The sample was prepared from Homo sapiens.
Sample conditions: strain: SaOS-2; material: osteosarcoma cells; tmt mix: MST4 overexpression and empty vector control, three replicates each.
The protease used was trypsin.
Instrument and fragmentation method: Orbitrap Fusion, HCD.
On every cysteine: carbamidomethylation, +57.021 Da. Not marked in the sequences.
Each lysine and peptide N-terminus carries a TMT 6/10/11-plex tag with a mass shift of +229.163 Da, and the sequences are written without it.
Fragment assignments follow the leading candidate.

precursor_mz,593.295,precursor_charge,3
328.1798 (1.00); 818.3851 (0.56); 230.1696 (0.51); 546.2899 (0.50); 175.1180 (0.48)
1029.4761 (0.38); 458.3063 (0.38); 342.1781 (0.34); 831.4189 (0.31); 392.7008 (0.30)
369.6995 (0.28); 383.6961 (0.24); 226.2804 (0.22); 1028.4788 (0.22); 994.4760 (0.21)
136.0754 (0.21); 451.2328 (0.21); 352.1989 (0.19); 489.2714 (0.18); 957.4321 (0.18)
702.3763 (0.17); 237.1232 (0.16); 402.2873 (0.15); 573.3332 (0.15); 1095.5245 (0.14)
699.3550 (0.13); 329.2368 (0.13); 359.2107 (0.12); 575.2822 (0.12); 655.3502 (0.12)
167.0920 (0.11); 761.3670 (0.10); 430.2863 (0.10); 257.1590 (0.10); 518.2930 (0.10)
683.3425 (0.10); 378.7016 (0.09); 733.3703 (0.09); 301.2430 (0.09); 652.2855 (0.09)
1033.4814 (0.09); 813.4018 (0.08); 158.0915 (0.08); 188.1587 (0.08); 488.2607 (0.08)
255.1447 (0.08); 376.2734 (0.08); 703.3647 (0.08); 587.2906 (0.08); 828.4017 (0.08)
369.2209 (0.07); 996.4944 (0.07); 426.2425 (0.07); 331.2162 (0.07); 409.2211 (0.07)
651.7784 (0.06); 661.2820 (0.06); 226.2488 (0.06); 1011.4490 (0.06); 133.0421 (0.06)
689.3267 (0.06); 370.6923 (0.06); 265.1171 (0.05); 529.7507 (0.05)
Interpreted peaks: {"intact tag": 230.1696, "b3": 546.2899, "y1": 175.1180, "y4": 458.3063, "b4^2+": 342.1781, "y7": 831.4189, "b5^2+": 392.7008, "b5-H2O^2+": 383.6961, "y8": 994.4760, "Imm-Y": 136.0754, "b2": 489.2714, "y6": 702.3763, "int TY-CO": 237.1232, "y5": 573.3332, "y9": 1095.5245, "b1": 329.2368, "a4": 655.3502, "y2-NH3": 257.1590, "a3": 518.2930, "b4": 683.3425, "a1": 301.2430, "b9-H2O^2+ iso1": 652.2855, "y7-H2O": 813.4018, "y1-NH3": 158.0915, "p-H2O^3+": 587.2906, "b9-H2O^2+": 651.7784, "Imm-C(cam)": 133.0421, "int TY": 265.1171, "b7-H2O^2+": 529.7507}
Sequences that fit: {"VCGHTYEEDAIVR": "very strong"}
Theoretical neutral mass: 1776.8668 Da | Protein: E3 SUMO-protein ligase NSE2 (NSMCE2, Q96MF7) | Taxon: Homo sapiens | Neutral mass: 1776.863 Da